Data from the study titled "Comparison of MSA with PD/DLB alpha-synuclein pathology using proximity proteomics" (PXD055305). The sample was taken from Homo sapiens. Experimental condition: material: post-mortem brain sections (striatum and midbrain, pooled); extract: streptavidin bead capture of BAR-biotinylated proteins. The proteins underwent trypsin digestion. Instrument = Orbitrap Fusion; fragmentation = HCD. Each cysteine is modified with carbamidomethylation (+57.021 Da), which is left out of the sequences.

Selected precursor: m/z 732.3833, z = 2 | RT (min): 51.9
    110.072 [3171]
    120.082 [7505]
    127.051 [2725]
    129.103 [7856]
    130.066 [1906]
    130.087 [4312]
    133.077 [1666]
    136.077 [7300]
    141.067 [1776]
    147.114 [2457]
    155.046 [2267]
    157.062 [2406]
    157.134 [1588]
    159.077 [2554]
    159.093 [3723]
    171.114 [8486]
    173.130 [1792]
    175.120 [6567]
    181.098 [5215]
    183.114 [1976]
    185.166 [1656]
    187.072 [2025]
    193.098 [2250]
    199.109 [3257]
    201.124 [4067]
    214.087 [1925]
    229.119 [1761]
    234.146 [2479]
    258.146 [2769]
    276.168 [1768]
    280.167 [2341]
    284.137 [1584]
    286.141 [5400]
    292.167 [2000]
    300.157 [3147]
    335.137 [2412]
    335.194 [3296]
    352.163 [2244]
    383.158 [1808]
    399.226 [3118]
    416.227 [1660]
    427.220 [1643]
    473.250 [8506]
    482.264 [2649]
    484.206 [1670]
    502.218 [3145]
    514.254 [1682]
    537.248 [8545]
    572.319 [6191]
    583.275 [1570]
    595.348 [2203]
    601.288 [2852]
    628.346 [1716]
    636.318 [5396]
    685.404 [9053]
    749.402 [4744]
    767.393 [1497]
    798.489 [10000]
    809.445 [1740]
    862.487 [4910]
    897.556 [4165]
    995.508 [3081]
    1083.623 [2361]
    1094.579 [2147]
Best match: none found